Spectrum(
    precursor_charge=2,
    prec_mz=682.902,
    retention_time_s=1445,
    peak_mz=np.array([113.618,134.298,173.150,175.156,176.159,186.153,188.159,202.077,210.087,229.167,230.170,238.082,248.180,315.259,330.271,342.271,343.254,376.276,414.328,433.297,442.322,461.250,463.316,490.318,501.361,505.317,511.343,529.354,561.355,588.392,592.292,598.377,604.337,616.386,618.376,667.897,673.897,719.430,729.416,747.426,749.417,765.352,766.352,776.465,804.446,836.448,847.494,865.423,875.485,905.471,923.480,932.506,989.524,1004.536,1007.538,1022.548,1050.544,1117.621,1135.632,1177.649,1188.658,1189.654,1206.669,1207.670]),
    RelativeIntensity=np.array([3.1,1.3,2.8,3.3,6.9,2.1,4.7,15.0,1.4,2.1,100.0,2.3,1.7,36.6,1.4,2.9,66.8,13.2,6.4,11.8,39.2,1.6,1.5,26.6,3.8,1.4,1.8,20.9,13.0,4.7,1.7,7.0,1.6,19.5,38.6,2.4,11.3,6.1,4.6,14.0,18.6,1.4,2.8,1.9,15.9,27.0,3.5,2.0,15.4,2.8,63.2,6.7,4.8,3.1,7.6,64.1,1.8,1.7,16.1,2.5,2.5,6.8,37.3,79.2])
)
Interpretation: [+229.1629]-IVSSMGAGGK[+229.1629] [50%] / [+229.1629]-LVSSMGAGGK[+229.1629] [50%]
The sequence fits with Ile and with Leu.
Peak identities, taking the likeliest candidate:
y1: 376.28
y2: 433.30
y3: 490.32
y4: 561.36
y5: 618.38
y6: 749.42
y7: 836.45
y8: 923.48
y9: 1022.55
b1: 343.25
b2: 442.32
b3: 529.35
b4: 616.39
b5: 747.43
b6: 804.45
b7: 875.49
b8: 932.51
b9: 989.52
y8-H2O: 905.47
y9-H2O: 1004.54
b3-H2O: 511.34
b4-H2O: 598.38
b5-H2O: 729.42
a1: 315.26
a2: 414.33
a3: 501.36
a4: 588.39
a5: 719.43
a7: 847.49
precursor-H2O^2: 673.90
cleaved tag: 230.17

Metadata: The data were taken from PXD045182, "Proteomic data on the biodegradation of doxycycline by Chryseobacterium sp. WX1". The specimen is from Chryseobacterium sp. P567. The sample: strain: WX1; material: cells; time: 24 h; medium: doxycycline degradation medium. The proteins underwent trypsin digestion. MS/MS on Orbitrap Exploris 480, fragmentation by HCD.